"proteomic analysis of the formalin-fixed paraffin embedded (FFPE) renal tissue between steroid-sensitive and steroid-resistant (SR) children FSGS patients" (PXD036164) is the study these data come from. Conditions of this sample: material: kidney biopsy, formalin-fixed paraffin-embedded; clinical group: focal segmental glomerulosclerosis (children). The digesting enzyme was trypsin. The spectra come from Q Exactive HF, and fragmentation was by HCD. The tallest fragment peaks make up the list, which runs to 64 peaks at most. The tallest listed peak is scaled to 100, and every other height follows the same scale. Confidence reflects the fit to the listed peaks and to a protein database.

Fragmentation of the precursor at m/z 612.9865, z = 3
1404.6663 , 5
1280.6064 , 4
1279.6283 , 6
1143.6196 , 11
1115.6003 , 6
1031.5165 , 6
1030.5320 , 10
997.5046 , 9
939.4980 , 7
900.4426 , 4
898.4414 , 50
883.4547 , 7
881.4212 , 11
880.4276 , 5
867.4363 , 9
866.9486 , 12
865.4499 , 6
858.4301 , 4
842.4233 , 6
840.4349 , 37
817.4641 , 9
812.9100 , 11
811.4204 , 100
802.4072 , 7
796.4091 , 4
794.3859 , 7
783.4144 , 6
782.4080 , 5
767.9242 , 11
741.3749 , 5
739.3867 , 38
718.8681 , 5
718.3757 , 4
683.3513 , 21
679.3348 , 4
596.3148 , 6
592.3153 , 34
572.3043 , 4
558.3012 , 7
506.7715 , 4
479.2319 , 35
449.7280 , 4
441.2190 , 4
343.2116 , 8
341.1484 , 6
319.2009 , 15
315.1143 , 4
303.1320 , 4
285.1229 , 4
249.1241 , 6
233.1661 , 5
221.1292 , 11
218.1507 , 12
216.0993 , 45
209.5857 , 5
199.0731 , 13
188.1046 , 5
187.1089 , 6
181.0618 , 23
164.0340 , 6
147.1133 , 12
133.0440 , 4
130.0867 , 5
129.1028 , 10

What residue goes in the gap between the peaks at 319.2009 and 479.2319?
The gap equals 160.0310 and corresponds to cysteine (C) with carbamidomethylation, which has a residue mass of 160.0306.

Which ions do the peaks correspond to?
129.1028 y1-H2O; 130.0867 y1-NH3; 133.0440 imm. C(cam); 147.1133 y1; 187.1089 internal SV; 188.1046 a2; 199.0731 b2-NH3; 216.0993 b2; 218.1507 y2; 221.1292 internal TF-CO; 249.1241 internal TF; 285.1229 b3-H2O; 303.1320 b3; 319.2009 y3; 341.1484 internal PGAD; 343.2116 internal SVR; 449.7280 b9^2; 479.2319 y4; 558.3012 b5; 592.3153 y5; 718.3757 y13^2; 739.3867 y6; 783.4144 b8; 811.4204 y15^2; 840.4349 y7; 866.9486 y16-NH3^2; 880.4276 b9-H2O; 881.4212 b9-NH3; 898.4414 b9; 939.4980 y8; 997.5046 b10; 1279.6283 y12

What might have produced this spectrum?
SQSVRPGADVTFIC[+57.0215]TAK - confident, 99%